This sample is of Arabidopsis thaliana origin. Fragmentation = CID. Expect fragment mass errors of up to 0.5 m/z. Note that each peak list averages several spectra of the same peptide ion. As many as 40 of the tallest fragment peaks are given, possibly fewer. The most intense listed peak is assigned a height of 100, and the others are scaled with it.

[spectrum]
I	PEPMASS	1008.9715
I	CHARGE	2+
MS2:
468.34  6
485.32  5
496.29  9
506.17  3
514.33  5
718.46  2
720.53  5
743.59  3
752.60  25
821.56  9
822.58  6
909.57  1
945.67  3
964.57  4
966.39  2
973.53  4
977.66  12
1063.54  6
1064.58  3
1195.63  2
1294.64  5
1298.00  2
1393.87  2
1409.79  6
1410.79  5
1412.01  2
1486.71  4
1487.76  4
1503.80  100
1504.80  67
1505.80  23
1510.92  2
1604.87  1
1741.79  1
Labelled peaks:
y4+	506.17
y6+	720.53
y9+	1063.54
y13+	1503.80
y13++	752.60
y17++	973.53
b5+	514.33
b13+	1410.79
b16+	1741.79
y13-NH3+	1486.71
y13-H2O++	743.59
y17-H2O++	964.57
b5-H2O+	496.29
b13-NH3+	1393.87
y7+ or b8-H2O+	821.56
y9+ 13C	1064.58
y13-NH3+ 13C	1487.76
y13+ 13C	1504.80
Matches: {"ADLN[+0.9840]VPLDDNQTITDDTR": 0.30, "ADLNVPLDDN[+0.9840]QTITDDTR": 0.30, "ADLNVPLDDNQ[+0.9840]TITDDTR": 0.25}
Localization is not certain.
Source protein: Phosphoglycerate kinase 1, chloroplastic (PGK1, Q9LD57)
Protein positions: 99-116
Organism: Arabidopsis thaliana